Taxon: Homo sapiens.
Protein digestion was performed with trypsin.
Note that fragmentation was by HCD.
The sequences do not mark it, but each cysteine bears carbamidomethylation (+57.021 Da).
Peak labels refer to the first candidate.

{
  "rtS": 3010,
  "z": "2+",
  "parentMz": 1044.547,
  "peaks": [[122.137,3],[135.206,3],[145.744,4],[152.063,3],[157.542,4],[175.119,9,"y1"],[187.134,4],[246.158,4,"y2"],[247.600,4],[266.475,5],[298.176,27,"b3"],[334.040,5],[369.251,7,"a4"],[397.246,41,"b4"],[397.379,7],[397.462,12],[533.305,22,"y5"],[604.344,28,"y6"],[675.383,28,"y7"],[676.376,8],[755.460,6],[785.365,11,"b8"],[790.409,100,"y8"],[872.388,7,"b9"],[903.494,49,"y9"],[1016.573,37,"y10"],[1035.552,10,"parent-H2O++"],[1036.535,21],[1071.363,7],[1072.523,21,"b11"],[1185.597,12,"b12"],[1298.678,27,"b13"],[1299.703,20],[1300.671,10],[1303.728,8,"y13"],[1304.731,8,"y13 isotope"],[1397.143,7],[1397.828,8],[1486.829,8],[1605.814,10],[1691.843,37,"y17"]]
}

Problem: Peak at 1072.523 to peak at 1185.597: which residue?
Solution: The observed gap, 113.074, agrees with the residue mass of leucine or isoleucine (L/I), 113.084.

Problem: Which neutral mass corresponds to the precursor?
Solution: By the relation M = (m/z − 1.00728) × 2, M is 2087.079 Da.

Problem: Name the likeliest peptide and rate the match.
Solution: SPLVSGDESSLLLN[+0.9840]AASTVAR [very high, 99%]